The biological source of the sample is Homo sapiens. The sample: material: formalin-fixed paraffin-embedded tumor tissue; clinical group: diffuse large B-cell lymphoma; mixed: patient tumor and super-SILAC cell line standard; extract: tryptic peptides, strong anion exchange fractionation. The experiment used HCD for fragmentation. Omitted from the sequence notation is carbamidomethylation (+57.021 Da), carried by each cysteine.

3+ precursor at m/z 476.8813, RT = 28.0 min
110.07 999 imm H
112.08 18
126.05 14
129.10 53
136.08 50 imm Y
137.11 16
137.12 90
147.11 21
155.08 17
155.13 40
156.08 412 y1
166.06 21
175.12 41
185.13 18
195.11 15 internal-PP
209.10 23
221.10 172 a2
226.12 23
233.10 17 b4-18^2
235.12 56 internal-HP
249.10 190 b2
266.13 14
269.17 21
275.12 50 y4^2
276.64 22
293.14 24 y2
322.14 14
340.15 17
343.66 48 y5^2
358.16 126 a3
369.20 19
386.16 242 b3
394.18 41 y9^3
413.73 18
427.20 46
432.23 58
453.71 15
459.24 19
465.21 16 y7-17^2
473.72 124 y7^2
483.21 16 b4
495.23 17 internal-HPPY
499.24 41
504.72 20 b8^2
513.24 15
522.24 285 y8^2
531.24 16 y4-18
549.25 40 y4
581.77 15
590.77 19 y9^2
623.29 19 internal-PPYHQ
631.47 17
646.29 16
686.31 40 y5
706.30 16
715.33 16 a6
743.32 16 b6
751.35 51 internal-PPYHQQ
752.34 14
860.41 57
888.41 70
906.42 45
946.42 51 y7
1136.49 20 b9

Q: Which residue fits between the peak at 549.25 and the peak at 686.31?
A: A gap of 137.06 fits histidine (H), residue mass 137.06.

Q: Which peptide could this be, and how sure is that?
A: (pyro)-QHHPPYHQQHH
Assignment confidence: 99%
Other contenders: n/a